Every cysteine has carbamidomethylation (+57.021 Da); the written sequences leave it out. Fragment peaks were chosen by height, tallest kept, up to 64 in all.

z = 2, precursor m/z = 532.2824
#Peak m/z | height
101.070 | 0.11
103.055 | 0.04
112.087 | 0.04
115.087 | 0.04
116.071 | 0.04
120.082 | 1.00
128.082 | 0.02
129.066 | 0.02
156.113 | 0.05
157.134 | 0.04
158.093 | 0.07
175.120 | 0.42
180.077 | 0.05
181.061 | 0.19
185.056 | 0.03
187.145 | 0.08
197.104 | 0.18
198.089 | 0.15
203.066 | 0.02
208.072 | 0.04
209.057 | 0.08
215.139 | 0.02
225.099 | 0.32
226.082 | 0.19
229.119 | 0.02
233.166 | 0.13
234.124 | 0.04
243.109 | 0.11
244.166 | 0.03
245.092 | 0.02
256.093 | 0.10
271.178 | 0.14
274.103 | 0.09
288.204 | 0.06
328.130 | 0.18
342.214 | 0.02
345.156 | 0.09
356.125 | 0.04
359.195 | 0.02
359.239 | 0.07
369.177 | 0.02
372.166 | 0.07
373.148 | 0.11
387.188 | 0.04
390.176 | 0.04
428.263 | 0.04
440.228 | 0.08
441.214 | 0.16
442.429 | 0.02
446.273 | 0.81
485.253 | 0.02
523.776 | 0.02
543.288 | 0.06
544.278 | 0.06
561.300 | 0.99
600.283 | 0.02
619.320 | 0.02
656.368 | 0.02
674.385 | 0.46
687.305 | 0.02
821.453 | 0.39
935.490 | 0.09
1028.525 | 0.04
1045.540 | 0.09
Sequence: QNFIDSAIR, probability 0.99
Chemical formula: C46H74N14O15 | Calculated monoisotopic mass: 1062.5458 Da | Precursor error: +4.2 ppm | Matched intensity: 75% | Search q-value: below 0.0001 | Source protein: Cyclohex-1-ene-1-carbonyl-CoA dehydrogenase (FUT82_13575, A0A0B7GZ80) | Residues: 633-641 | Measured neutral mass: 1062.550 Da | Order taken from the database: none
Annotation:
ion	m/z
a1	101.070
Imm-R-NH3	112.087
Imm-F	120.082
y1-NH3	158.093
y1	175.120
int(DS-H2O)	185.056
int(DS)	203.066
b2-H2O	225.099
b2-NH3	226.082
int(ID)	229.119
b2	243.109
int(DSA-H2O)	256.093
y2-NH3	271.178
int(DSA)	274.103
y2	288.204
y3-NH3	342.214
y3	359.239
b3-H2O	372.166
b3-NH3	373.148
int(IDSA)	387.188
b3	390.176
y4-H2O	428.263
y4	446.273
b4-H2O	485.253
y5-H2O	543.288
y5-NH3	544.278
y5	561.300
b5-H2O	600.283
y6-H2O	656.368
y6	674.385
b6-H2O	687.305
y7	821.453
y8	935.490

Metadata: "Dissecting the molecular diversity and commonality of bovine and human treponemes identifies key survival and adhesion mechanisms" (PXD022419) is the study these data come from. The digest was prepared with trypsin. Note that the instrument was Q Exactive.